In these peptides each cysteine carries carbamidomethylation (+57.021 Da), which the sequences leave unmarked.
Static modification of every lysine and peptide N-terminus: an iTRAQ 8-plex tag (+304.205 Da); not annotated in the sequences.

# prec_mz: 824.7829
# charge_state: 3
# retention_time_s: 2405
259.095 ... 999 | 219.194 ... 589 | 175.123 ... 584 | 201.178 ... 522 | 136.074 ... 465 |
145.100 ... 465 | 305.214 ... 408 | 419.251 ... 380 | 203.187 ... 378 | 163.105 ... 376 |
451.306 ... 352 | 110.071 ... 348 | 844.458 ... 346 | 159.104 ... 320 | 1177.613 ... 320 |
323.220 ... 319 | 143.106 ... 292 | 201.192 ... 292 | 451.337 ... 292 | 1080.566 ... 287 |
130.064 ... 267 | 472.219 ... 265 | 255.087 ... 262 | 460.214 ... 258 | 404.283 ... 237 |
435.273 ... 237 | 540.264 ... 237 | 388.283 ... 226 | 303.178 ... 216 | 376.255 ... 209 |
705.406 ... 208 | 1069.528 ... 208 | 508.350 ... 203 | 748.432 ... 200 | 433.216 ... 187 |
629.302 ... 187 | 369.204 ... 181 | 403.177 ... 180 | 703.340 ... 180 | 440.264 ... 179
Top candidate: WQQHQGLLPPGTQFDLFR, probability 0.60
Measured neutral mass: 2471.327 Da
Matched peaks: [(110.071, "Imm-H"), (305.214, "intact tag"), (435.273, "y3"), (1069.528, "b6"), (1080.566, "y9"), (1177.613, "y10")]

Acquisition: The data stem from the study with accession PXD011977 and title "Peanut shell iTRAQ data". The sample was prepared from Arachis hypogaea. Conditions of this sample: run type: fraction series; material: shell; extract: high-pH reversed-phase peptide fraction; itraq channels: mixed treatment conditions. Digest: trypsin. Instrument | TripleTOF 5600.